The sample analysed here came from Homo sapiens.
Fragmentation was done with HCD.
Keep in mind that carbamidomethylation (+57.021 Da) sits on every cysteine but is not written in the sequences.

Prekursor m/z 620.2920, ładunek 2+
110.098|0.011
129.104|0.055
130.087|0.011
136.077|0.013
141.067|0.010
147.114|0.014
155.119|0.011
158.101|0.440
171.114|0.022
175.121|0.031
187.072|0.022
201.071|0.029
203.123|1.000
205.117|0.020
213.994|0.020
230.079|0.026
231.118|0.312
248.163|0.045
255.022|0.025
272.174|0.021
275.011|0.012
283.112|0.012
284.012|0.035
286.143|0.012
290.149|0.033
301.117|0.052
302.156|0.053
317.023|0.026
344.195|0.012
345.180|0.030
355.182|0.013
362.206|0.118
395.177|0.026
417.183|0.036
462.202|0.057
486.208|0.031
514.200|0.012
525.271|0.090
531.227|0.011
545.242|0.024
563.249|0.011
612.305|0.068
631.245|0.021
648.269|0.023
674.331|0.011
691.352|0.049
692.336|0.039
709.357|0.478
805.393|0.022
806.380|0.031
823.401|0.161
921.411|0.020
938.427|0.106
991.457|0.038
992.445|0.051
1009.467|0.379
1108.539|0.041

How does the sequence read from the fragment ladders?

Precursor m/z 620.2920, charge 2+, neutral mass 1238.569 Da.

y ladder, starting at 19.018 for water plus a proton, read from the C-terminus:
y1 147.114: +128.096 = K
y2 248.163: +101.049 = T
y3 362.206: +114.043 = N
y4 525.271: +163.065 = Y
y5 612.305: +87.034 = S
y6 709.357: +97.052 = P
y7 823.401: +114.044 = N
y8 938.427: +115.026 = D
y9 1009.467: +71.040 = A
y10 1108.539: +99.072 = V
Mass difference, last y ion to MH+: 131.04 = M

With a proton (1.007) as the starting point, the b ladder from the N-terminus reads:
b2 231.118: +230.111 = a gap (could be M + V, in either order)
b3 302.156: +71.038 = A
b4 417.183: +115.027 = D
b5 531.227: +114.044 = N

We match the spectrum to MVADNPSYNTK, calculated mass 1238.560 Da.

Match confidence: confident, 99%
Peak labels: 147.114: y1, 248.163: y2, 362.206: y3, 525.271: y4, 612.305: y5, 709.357: y6, 355.182: y6 2+, 823.401: y7, 938.427: y8, 1009.467: y9, 1108.539: y10, 231.118: b2, 302.156: b3, 417.183: b4, 531.227: b5, 129.104: y1-H2O, 130.087: y1-NH3, 344.195: y3-H2O, 345.180: y3-NH3, 691.352: y6-H2O, 692.336: y6-NH3, 805.393: y7-H2O, 806.380: y7-NH3, 921.411: y8-NH3, 991.457: y9-H2O, 992.445: y9-NH3, 514.200: b5-NH3, 203.123: a2, 171.114: internal VA, 187.072: internal AD, 230.079: internal DN, 286.143: internal VAD, 301.117: internal ADN, 462.202: internal NPSY, 563.249: internal PSYNT, 136.077: imm(Y)